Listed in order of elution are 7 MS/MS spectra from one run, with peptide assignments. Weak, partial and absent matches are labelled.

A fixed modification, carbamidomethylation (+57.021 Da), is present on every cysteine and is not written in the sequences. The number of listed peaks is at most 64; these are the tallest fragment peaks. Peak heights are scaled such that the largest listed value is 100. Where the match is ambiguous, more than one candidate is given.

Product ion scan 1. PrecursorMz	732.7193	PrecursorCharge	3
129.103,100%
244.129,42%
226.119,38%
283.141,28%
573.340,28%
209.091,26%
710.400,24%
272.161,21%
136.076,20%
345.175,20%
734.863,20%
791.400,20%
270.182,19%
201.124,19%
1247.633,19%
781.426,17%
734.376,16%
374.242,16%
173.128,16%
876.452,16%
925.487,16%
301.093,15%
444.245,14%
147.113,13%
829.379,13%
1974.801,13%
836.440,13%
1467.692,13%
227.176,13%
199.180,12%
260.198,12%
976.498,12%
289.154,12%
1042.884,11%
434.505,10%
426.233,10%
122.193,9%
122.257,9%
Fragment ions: 129.10: y1-H2O | 136.08: imm. Y | 147.11: y1 | 173.13: internal-TV-CO | 201.12: internal-TV | 226.12: b2-H2O | 244.13: b2 | 260.20: y2 | 270.18: internal-VAV | 272.16: internal-TVA | 345.18: b3 | 374.24: y3 | 426.23: b4-H2O | 444.25: b4 | 573.34: y5 | 710.40: y6 | 734.38: b15-NH3 2+ | 781.43: y7 | 925.49: y18 2+ | 1247.63: y12 | 1467.69: y14
Interpretation: DKTVAVLGYGSQGHAHAQNLK selected as M+2 - 0.95

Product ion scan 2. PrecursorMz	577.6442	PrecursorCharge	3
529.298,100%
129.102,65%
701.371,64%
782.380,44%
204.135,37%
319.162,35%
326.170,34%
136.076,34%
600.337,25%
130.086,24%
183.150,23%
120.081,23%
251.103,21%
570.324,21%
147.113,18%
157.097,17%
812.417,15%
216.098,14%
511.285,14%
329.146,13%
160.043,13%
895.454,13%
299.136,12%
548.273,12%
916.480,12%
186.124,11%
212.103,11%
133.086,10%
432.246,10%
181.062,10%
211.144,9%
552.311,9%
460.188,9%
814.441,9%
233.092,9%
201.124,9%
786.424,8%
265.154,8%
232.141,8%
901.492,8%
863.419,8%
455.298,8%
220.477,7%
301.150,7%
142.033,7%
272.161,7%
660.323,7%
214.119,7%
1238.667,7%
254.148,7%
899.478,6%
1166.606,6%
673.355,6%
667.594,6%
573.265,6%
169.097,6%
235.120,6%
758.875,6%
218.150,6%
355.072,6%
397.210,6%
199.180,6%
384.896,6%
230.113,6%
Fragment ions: 129.10: y1-H2O | 130.09: y1-NH3 | 147.11: y1 | 169.10: internal-AP | 183.15: internal-PI-CO | 186.12: y2-H2O | 201.12: internal-IS | 204.14: y2 | 211.14: internal-PI | 212.10: internal-QT-H2O | 214.12: internal-NV | 216.10: internal-SQ | 230.11: internal-QT | 265.15: y5 2+ | 301.15: y3-H2O | 319.16: y3 | 326.17: internal-PID | 329.15: internal-NVD | 397.21: internal-APID | 432.25: y4 | 455.30: b4 | 460.19: internal-NVDM | 511.29: y5-H2O | 529.30: y5 | 552.31: b5-H2O | 570.32: b5 | 600.34: y6 | 701.37: b6 | 812.42: y8-NH3 | 814.44: b7 | 901.49: b8 | 916.48: y9
Interpretation: KINVDMISQTAPIDGK selected as M+1 - 0.99

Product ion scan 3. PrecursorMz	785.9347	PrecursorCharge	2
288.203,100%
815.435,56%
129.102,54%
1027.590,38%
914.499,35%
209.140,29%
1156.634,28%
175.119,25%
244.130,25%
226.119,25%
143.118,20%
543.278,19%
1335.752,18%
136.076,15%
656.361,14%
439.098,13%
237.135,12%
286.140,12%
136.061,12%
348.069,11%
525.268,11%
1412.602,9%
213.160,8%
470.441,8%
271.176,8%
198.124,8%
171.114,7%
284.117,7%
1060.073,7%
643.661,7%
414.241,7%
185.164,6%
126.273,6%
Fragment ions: 143.12: a2 | 171.11: b2 | 175.12: y1 | 185.16: internal-LV-CO | 213.16: internal-LV | 244.13: internal-DK | 271.18: y2-NH3 | 286.14: b3 | 288.20: y2 | 525.27: b5-H2O | 543.28: b5 | 656.36: b6 | 815.44: y8 | 914.50: y9 | 1027.59: y10 | 1156.63: y11
Interpretation: GIDKELVGNVAADIR selected as M+1 - 0.99

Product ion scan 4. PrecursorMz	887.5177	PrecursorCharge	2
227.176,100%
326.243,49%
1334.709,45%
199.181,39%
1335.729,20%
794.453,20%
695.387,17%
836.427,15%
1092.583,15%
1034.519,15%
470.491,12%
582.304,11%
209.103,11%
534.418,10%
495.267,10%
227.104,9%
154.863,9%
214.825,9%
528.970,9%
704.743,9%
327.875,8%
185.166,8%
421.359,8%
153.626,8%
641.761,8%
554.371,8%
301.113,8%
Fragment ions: 199.18: a2 | 227.18: b2 | 326.24: b3 | 495.27: y5 | 582.30: y6 | 695.39: y7 | 794.45: y8 | 1334.71: y13
Interpretation: IIVLPNETVVLSGHGPK selected as M+1 - 0.90

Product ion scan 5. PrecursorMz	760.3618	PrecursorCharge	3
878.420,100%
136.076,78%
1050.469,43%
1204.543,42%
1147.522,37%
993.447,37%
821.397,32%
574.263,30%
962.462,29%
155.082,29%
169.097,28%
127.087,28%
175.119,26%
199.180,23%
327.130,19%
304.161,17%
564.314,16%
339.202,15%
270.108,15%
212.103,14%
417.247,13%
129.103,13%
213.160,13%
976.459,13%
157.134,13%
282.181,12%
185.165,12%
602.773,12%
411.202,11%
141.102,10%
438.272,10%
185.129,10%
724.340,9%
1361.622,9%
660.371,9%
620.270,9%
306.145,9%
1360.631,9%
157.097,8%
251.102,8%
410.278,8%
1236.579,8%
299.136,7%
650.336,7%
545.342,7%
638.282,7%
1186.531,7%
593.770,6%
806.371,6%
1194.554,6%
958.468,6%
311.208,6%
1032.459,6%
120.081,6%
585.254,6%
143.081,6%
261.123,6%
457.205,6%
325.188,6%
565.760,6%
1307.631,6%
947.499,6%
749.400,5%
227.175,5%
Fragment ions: 120.08: imm. F | 127.09: internal-GP-CO | 129.10: internal-GV-CO | 136.08: imm. Y | 141.10: internal-PA-CO | 143.08: b2 | 155.08: internal-GP | 157.10: internal-GV | 157.13: internal-AI-CO | 169.10: internal-PA | 175.12: y1 | 185.13: internal-AI | 212.10: internal-GPG | 251.10: internal-YS | 270.11: internal-PGN[Deamidated] | 282.18: internal-PAI | 304.16: y2 | 306.15: b3 | 327.13: internal-GPGN[Deamidated] | 339.20: internal-PAIG | 411.20: y6 2+ | 417.25: y3 | 438.27: internal-PAIGV | 564.31: y4 | 574.26: y10 2+ | 593.77: y11-H2O 2+ | 602.77: y11 2+ | 620.27: b7-H2O | 638.28: b7 | 724.34: y5 | 806.37: b9 | 821.40: y6 | 878.42: y7 | 958.47: b11-H2O | 993.45: y8 | 1032.46: y9-H2O | 1050.47: y9 | 1147.52: y10 | 1186.53: y11-H2O | 1204.54: y11 | 1360.63: y13
Interpretation: AAYSSGTPAIGVGPGN[Deamidated]GPCFIER - 0.99

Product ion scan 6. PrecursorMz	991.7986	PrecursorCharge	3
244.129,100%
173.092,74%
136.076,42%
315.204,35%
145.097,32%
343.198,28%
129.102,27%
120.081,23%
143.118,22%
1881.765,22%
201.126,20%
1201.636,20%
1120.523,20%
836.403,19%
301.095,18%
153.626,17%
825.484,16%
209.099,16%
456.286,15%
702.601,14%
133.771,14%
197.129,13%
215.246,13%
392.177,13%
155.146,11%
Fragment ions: 120.08: imm. F | 129.10: y1-H2O | 136.08: imm. Y | 145.10: a2 | 173.09: b2 | 244.13: b3 | 315.20: a4 | 343.20: b4 | 456.29: b5 | 836.40: y14-H2O 2+ | 1120.52: b11
Interpretation: TAAVLYDVGN[Deamidated]DYDKGLNEFFTTNFEK selected as M+1 - 0.25; or TAAVLYDVGNDYDKGLN[Deamidated]EFFTTNFEK selected as M+1 - 0.20; or TAAVLYDVGNDYDKGLNEFFTTN[Deamidated]FEK selected as M+1 - 0.15

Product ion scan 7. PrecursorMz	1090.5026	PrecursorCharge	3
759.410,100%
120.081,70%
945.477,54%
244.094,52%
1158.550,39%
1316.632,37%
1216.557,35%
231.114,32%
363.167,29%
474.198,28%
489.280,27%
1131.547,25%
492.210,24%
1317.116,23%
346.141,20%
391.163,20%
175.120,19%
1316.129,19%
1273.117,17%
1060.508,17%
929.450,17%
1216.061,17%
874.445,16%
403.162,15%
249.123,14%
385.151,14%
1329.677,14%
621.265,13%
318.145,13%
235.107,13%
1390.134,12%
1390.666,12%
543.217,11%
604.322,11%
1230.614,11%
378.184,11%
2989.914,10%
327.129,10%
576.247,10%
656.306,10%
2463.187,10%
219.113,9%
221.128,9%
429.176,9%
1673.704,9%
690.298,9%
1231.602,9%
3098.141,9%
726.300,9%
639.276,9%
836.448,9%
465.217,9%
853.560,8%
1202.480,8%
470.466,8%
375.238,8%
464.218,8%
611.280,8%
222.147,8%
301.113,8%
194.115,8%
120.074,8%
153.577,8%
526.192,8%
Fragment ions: 120.08: imm. F | 175.12: y1 | 221.13: internal-FT-CO | 231.11: internal-FT-H2O | 235.11: internal-FS | 244.09: b3 | 249.12: internal-FT | 301.11: internal-NAD | 363.17: a4 | 375.24: y3 | 391.16: b4 | 464.22: a5 | 474.20: b5-H2O | 489.28: y4 | 492.21: b5 | 611.28: a6 | 621.27: b6-H2O | 639.28: b6 | 726.30: b7 | 759.41: y7 | 874.45: y8 | 929.45: y18 2+ | 945.48: y9 | 1060.51: y10 | 1131.55: y11 | 1158.55: y23 2+ | 1216.06: y24 2+ | 1216.56: y24 2+ isotope | 1230.61: y12 | 1316.13: y26 2+ | 1316.63: y26 2+ isotope | 1329.68: y13
Interpretation: AGDFTFSIDGTNADADRADVVADAN[Deamidated]GVNNTVR - 0.98

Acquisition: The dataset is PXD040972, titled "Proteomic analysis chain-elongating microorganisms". A chain-elongating enrichment culture dominated by Clostridium kluyveri was grown in batch bioreactors with ethanol as the only substrate (or with added acetate or butyrate) to test whether the catabolic stoichiometry shifts, for example to direct ethanol-to-hexanoate conversion. Whole-cell shotgun proteomics compared biomass from the inoculum with samples taken at the start of later metabolic phases of the ethanol-only batch, each injected in technical replicate. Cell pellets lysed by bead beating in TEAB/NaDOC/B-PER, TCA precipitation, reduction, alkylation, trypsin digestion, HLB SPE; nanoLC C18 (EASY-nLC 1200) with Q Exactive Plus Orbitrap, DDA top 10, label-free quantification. Sample details: organism: Clostridium kluyveri-dominated enrichment culture; material: cell pellet; medium: mineral medium. Digestion of the proteins employed trypsin. Dissociation method: HCD.